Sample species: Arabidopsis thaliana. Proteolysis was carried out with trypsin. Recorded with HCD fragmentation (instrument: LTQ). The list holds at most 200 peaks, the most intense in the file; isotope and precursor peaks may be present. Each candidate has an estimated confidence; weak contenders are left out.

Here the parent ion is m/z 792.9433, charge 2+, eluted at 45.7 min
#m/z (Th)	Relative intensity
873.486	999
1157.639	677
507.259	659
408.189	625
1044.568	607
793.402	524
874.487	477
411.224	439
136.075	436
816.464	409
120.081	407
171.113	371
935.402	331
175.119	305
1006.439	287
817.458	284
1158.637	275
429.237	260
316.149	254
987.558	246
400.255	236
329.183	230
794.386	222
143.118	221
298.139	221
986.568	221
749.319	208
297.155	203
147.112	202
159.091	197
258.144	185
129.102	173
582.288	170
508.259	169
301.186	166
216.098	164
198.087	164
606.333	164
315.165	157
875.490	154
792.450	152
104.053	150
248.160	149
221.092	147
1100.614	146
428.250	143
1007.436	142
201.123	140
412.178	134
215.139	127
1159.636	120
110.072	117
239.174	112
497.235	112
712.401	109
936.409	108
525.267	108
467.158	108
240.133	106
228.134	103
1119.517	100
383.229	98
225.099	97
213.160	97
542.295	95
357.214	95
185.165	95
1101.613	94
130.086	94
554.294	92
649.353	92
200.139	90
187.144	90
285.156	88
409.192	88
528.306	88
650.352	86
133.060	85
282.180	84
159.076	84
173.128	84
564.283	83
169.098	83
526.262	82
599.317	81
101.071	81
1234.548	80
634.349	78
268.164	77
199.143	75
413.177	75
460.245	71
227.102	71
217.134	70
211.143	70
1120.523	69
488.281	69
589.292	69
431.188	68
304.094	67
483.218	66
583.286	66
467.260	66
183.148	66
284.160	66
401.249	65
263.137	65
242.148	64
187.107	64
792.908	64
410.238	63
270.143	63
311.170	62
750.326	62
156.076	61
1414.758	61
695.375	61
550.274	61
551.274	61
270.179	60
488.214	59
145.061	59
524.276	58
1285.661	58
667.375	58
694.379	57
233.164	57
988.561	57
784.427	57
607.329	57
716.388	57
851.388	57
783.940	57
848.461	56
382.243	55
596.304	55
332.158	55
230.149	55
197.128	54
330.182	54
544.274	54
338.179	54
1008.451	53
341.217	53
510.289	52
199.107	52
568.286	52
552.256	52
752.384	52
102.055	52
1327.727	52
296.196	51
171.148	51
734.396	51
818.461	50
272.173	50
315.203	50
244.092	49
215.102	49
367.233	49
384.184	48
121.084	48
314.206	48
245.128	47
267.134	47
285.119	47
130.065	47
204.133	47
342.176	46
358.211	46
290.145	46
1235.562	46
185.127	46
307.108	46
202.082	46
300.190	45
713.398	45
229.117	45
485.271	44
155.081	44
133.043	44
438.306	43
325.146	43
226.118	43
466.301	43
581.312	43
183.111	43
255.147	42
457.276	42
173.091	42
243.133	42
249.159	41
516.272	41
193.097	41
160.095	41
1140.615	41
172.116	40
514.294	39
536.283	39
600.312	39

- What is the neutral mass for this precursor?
  Result 1583.872 Da; calc: (m/z − 1.00728) × 2.

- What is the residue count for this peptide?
  The peptide is 16 residues long.

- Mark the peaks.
  147.112: y1 +K | 248.160: y2 +T | 408.189: y3 +C[Carbamidomethyl] | 507.259: y4 +V | 606.333: y5 +V | 816.464: y7 +PL | 873.486: y8 +G | 986.568: y9 +L | 1100.614: y10 +N | 1157.639: y11 +G | 1327.727: y13 +GL | 1414.758: y14 +S | 171.113: b2 +VA | 258.144: b3 +S | 315.165: b4 +G | 428.250: b5 +L | 485.271: b6 +G | 599.317: b7 +N | 712.401: b8 +L | 129.102: y1-H2O | 130.086: y1-NH3 | 542.295: y10-NH3²⁺ | 1140.615: y11-NH3 | 734.396: y15-H2O²⁺ | 240.133: b3-H2O | 297.155: b4-H2O | 410.238: b5-H2O | 467.260: b6-H2O | 581.312: b7-H2O | 582.288: b7-NH3 | 694.379: b8-H2O | 695.375: b8-NH3 | 752.384: b9-NH3 | 848.461: b10-H2O | 143.118: a2 | 230.149: a3 | 400.255: a5 | 457.276: a6 | 783.940: precursor-H2O²⁺ | 784.427: precursor-NH3²⁺ | 198.087: int ASG-H2O | 216.098: int ASG | 228.134: int GLG | 268.164: int LGP | 285.156: int LGN | 329.183: int ASGL | 342.176: int GLGN | 367.233: int GPLV | 133.043: C(cam) immonium | 172.116: b2 M+1 | 409.192: y3 M+1 | 508.259: y4 M+1 | 583.286: b7-NH3 M+1 | 713.398: b8 M+1 | 874.487: y8 M+1 | 875.490: y8 M+2 | 1101.613: y10 M+1 | 1158.637: y11 M+1 | 1159.636: y11 M+2

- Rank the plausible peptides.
  VASGLGNLGPLVVC[Carbamidomethyl]TK - very high
Likely co-fragmented peptide: YGMDLAWC[Carbamidomethyl]EAVDR [z=2] - 175.119: y1 | 221.092: b2 | 290.145: y2 | 467.158: b4 | 589.292: y5 | 749.319: y6 | 935.402: y7 | 1006.439: y8 | 1119.517: y9 | 1234.548: y10